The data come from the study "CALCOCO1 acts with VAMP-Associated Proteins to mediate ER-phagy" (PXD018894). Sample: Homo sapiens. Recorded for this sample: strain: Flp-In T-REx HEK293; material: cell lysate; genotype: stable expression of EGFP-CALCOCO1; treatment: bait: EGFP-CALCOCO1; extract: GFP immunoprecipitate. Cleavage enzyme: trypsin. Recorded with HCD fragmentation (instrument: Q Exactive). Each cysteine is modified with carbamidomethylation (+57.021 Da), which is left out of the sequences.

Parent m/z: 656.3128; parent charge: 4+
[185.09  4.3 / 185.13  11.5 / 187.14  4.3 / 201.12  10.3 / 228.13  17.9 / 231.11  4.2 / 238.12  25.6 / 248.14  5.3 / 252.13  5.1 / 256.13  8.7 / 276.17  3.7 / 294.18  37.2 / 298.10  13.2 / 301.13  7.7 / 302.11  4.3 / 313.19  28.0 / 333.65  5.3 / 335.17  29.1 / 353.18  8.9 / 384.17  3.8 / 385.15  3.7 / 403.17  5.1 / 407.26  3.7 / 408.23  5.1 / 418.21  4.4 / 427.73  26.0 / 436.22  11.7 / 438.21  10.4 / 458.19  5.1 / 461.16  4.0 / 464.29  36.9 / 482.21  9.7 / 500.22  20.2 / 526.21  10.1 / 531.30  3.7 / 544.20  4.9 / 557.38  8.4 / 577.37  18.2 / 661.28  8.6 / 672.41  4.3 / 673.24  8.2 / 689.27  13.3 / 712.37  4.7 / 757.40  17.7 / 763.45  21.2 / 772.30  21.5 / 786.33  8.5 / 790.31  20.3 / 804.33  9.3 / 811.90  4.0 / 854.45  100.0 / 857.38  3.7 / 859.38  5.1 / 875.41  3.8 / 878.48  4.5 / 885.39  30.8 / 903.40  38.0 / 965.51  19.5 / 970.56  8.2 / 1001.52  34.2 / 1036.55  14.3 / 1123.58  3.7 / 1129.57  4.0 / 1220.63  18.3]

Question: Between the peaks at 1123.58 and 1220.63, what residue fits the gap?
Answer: The interval measures 97.05 and matches proline (P), residue mass 97.05.

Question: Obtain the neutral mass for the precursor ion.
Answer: Take the m/z, subtract 1.00728, multiply what remains by 4, and you get 2621.222 Da.

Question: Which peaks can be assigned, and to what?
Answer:
mz,ion
903.40,b7
294.18,y2
464.29,y4
885.39,b7-H2O
238.12,internal PGT-H2O
772.30,b6-H2O
763.45,y6
790.31,b6
500.22,internal PPGTM(ox)
965.51,y8
1220.63,y11
577.37,y5
1036.55,y9
689.27,b5
201.12,a2
526.21,b4
353.18,internal PPGT
256.13,internal PGT
661.28,a5
252.13,internal PPG
403.17,internal PGTM(ox)
878.48,y7
811.90,y15++
461.16,internal CHY
407.26,y3
276.17,y2-H2O
1123.58,y10

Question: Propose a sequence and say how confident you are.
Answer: VECHYTLPPGTM(ox)PSASDWIGIFK
Estimated confidence: very strong, 99%

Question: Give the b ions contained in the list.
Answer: b4, b5, b6 and b7.

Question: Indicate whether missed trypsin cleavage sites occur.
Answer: The peptide contains none.